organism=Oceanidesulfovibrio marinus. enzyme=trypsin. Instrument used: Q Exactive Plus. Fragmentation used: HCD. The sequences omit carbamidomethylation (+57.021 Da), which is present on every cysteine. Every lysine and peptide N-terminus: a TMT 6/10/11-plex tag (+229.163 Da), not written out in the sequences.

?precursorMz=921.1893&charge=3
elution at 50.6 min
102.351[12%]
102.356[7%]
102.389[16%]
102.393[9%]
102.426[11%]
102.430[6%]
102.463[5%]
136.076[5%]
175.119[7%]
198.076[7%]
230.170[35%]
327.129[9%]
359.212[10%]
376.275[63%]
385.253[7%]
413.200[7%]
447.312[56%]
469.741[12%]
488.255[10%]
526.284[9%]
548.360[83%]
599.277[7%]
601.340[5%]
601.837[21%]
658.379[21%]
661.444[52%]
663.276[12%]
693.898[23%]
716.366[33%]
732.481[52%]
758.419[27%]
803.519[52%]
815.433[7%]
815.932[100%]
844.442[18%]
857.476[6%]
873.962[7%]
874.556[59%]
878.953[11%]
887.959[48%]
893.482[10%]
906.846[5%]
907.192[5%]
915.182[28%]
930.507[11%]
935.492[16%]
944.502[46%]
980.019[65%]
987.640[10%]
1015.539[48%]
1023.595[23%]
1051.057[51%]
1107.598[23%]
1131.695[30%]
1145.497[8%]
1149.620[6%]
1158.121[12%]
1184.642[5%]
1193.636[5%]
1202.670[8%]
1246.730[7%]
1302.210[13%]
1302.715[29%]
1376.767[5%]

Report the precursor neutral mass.
First m/z − 1.00728, then × 3: 2760.546 Da.

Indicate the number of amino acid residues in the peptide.
Its length is 20 residues.

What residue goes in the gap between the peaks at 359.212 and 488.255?
The separation is 129.043, consistent with glutamate (E) at residue mass 129.043.

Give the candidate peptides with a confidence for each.
EELDKELAEN(+0.98)GSIAAALTAK (prob. 99%)

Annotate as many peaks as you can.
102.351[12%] none
102.356[7%] none
102.389[16%] none
102.393[9%] none
102.426[11%] none
102.430[6%] none
102.463[5%] none
136.076[5%] none
175.119[7%] none
198.076[7%] none
230.170[35%] whole tag
327.129[9%] none
359.212[10%] b1
376.275[63%] y1
385.253[7%] none
413.200[7%] none
447.312[56%] y2
469.741[12%] none
488.255[10%] b2
526.284[9%] none
548.360[83%] y3
599.277[7%] none
601.340[5%] b3
601.837[21%] b6²⁺
658.379[21%] b7²⁺
661.444[52%] y4
663.276[12%] none
693.898[23%] b8²⁺
716.366[33%] b4
732.481[52%] y5
758.419[27%] b9²⁺
803.519[52%] y6
815.433[7%] none
815.932[100%] b10²⁺
844.442[18%] b11²⁺
857.476[6%] none
873.962[7%] none
874.556[59%] y7
878.953[11%] b12-H2O²⁺
887.959[48%] b12²⁺
893.482[10%] none
906.846[5%] none
907.192[5%] none
915.182[28%] precursor-H2O³⁺
930.507[11%] none
935.492[16%] b13-H2O²⁺
944.502[46%] b13²⁺
980.019[65%] b14²⁺
987.640[10%] y8
1015.539[48%] b15²⁺
1023.595[23%] y16²⁺
1051.057[51%] b16²⁺
1107.598[23%] b17²⁺
1131.695[30%] y10
1145.497[8%] none
1149.620[6%] none
1158.121[12%] b18²⁺
1184.642[5%] none
1193.636[5%] b19²⁺
1202.670[8%] b6
1246.730[7%] y11
1302.210[13%] none
1302.715[29%] none
1376.767[5%] none

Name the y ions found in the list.
y1, y2, y3, y4, y5, y6, y7, y8, y10, y11 and y16.

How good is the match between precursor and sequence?
We calculate m/z 921.1861, so the error is +3.4 ppm.

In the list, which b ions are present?
b1, b2, b3, b4, b6, b7, b8, b9, b10, b11, b12, b13, b14, b15, b16, b17, b18 and b19.

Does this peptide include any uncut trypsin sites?
The missed-cleavage count is 1, with no cut after K5.